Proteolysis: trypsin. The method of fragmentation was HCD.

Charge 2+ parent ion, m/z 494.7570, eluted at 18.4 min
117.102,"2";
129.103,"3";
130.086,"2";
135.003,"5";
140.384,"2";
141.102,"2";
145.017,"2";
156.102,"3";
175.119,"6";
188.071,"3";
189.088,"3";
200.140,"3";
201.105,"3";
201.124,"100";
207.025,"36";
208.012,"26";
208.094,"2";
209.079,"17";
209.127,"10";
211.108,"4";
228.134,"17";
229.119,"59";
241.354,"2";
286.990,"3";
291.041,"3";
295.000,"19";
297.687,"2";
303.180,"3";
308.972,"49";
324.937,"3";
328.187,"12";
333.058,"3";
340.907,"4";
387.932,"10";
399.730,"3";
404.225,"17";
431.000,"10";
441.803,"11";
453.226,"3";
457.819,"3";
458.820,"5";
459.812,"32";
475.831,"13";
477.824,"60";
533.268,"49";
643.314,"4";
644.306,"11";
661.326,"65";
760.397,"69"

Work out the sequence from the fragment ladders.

Precursor at m/z 494.7570 and 2+, hence neutral mass 987.499 Da.

y ions in order from the C-terminus, measured from water plus a proton (19.018):
y1 175.119: +156.101 = R
y2 303.180: +128.061 = Q
y3 404.225: +101.045 = T
y4 533.268: +129.043 = E
y5 661.326: +128.058 = Q
y6 760.397: +99.071 = V
What remains between the final y ion and the whole peptide (MH+)? 228.11 = possibly D + L/I, or E + V, or M + P

b series | from N-terminus | start H+ (1.007):
b2 229.119: +228.112 = possibly D + L/I, or E + V, or M + P
b3 328.187: +99.068 = V

Combined: [228.112 Da]VQETQR. These steps give only the mass of each gap.

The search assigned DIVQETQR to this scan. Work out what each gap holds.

The gap of 228.112 is DI, calculated 228.111.
Calculated mass 987.499 Da; observed 987.499 Da.

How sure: high
Peak annotations:
175.119 y1
200.140 internal VQ-28
201.124 a2
211.108 b2-18
228.134 internal VQ
229.119 b2
303.180 y2
328.187 b3
404.225 y3
533.268 y4
643.314 y5-18
644.306 y5-17
661.326 y5
760.397 y6